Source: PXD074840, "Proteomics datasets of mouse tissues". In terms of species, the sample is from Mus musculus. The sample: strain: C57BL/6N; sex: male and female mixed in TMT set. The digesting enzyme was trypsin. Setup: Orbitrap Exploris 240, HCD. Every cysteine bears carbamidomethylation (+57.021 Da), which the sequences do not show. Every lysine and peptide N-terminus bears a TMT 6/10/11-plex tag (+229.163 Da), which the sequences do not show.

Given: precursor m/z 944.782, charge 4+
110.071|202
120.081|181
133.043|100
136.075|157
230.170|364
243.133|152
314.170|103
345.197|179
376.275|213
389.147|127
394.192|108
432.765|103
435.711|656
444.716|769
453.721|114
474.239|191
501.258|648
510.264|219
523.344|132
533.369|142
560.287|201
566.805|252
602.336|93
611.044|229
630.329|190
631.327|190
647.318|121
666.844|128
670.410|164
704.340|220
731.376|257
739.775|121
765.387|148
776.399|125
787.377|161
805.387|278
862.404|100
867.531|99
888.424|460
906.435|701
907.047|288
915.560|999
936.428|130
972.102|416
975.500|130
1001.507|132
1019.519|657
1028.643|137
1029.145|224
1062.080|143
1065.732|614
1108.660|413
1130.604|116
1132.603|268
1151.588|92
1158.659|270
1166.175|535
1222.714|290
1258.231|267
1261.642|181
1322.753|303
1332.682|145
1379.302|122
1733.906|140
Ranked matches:
1. DGSASGTTLLEALDCILPPTRPTDKPLRLPL (confidence 0.99)
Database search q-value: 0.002 | From protein: Elongation factor 1-alpha 1 (Eef1a1, P10126) | Residues: 220-250 | Organism: Mus musculus | Precursor neutral mass: 3775.099 Da | Termini: one end was not made by the enzyme | Stretches of unproven order: G2-A4, P18-D24, K25-L31
Ions assigned:
133.043 immonium C(cam)
230.170 tag ion
243.133 int LE
314.170 int LEA
345.197 b1
389.147 int LDC
533.369 y7^2
560.287 b4
647.318 b5
704.340 b6
787.377 b7-H2O
805.387 b7
888.424 b8-H2O
906.435 b8
907.047 y14-NH3^2
915.560 y14^2
972.102 y15^2
1001.507 b9-H2O
1019.519 b9
1028.643 y16^2
1029.145 y16^2 isotope
1065.732 y7
1108.660 y17^2
1132.603 b10
1166.175 y18^2
1222.714 y19^2
1258.231 y20^2
1261.642 b11
1322.753 y21^2
1332.682 b12
1379.302 y22^2